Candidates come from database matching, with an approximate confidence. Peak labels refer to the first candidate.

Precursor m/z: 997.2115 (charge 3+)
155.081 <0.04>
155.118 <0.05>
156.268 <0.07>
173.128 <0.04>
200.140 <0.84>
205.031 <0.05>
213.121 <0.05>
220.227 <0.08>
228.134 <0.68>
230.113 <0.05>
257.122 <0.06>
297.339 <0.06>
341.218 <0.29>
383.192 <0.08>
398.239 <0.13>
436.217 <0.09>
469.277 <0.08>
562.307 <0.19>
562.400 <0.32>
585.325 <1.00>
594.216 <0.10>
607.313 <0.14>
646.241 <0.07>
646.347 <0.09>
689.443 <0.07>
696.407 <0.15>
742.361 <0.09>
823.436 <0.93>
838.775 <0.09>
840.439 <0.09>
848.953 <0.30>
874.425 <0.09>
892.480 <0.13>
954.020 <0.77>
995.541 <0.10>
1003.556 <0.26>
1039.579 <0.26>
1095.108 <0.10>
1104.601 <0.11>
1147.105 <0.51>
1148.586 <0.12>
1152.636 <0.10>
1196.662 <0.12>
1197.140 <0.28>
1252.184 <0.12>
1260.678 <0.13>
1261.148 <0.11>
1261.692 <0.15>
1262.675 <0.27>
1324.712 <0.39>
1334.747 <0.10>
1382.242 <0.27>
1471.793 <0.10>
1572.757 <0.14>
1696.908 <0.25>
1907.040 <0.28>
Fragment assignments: y_6 = 646.347 | y_8 +FV = 892.480 | y_16 = 1696.908 | y_16^2+ = 848.953 | y_18 +PL = 1907.040 | y_18^2+ = 954.020 | y_19^2+ +V = 1003.556 | y_22^2+ +SEA = 1147.105 | y_23^2+ +V = 1196.662 | y_24^2+ +Q = 1260.678 | y_26^2+ +GA = 1324.712 | b_2 +NI = 228.134 | b_3 +L = 341.218 | b_4 +G = 398.239 | b_5 +A = 469.277 | b_7 +QV = 696.407 | y_16-17^2+ = 840.439 | a_2 = 200.140 | int(GAQ) = 257.122
Rank 1: NILGAQVSEAVPLPEHGVSVVFVNLGNTK isolated at M+1
Confidence: 0.90
Modifications: none | Formula: C134H218N36O41 | Protein match: Methylmalonyl-CoA epimerase, mitochondrial (MCEE, Q96PE7) | Residues: 67-95 | Taxon: Homo sapiens | Measured neutral mass: 2988.613 Da (M+1 peak) | Residues whose order the peaks leave open: N1-I2, S8-A10, P12-L13, P14-V21, F22-V23, N24-K29

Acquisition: Sample species: Homo sapiens. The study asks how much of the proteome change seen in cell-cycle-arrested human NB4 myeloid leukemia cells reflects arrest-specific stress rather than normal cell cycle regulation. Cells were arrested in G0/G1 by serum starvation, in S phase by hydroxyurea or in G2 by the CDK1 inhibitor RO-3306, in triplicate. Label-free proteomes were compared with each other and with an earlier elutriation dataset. Conditions of this sample: strain: NB4; material: cells; medium: RPMI-1640; method: label-free nanoLC-MS/MS, Q Exactive, Top10 HCD. The protease here was trypsin. Fragmentation used: HCD.